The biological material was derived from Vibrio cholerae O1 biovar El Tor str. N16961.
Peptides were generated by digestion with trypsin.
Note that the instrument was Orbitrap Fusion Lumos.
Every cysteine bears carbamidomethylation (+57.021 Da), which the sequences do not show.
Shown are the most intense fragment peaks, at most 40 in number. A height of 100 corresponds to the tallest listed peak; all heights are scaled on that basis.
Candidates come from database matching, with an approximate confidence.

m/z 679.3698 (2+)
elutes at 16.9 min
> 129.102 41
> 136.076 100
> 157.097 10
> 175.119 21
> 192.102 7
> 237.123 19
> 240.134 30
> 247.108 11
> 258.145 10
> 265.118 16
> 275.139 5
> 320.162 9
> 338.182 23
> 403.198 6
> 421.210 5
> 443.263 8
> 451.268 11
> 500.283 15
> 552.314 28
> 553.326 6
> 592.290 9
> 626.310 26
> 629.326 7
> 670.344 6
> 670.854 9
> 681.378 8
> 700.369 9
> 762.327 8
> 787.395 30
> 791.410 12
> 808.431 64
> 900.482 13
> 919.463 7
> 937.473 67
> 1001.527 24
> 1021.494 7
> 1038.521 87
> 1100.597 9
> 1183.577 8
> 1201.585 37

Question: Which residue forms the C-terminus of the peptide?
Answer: Lysine, symbol K.

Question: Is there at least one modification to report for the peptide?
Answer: The answer is no.

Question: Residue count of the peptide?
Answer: Length: 14 residues.

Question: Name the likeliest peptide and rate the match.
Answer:
1. GTVVTISAEGPQAK | 98%

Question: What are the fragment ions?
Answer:
* 129.102 = y1-18
* 240.134 = b3-18
* 787.395 = y8
* 1001.527 = y10
* 500.283 = y5
* 900.482 = y9
* 258.145 = b3
* 670.854 = prec-17^2
* 1100.597 = y11
* 700.369 = y7
* 443.263 = y4
* 629.326 = y6
Likely co-fragmented peptide: GVYTEQQTLYR, 2+, precursor 679.34. Ions: b2 157.097, y1 175.119, b3 320.162, y2 338.182, b4 421.210, y3 451.268, y4 552.314, y6 808.431, y7 937.473, y8 1038.521, y9 1201.585